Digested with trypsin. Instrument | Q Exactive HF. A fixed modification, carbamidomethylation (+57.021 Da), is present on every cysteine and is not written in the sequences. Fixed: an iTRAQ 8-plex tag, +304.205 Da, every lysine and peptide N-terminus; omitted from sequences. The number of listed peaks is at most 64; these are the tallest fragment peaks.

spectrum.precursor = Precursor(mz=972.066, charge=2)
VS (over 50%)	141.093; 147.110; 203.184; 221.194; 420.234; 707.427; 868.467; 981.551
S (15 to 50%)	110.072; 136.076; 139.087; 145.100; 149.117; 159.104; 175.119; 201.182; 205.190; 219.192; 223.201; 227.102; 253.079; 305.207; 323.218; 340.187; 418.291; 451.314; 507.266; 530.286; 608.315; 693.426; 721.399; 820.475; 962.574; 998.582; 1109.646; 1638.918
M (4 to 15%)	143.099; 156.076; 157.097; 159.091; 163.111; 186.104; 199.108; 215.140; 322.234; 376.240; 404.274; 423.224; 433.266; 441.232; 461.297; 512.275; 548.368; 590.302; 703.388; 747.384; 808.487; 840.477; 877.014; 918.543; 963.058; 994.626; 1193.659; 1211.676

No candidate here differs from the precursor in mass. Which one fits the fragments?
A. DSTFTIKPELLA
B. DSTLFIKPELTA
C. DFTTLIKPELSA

Answer: B

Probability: 99%
Assigned peaks:
340.187  internal PEL
420.234  b1
441.232  internal PELT
507.266  b2
590.302  b3-H2O
608.315  b3
703.388  b4-H2O
707.427  b7^2
721.399  b4
820.475  b9^2
840.477  a5
868.467  b5
877.014  b10^2
918.543  b11-H2O^2
962.574  y6
963.058  precursor-H2O^2
981.551  b6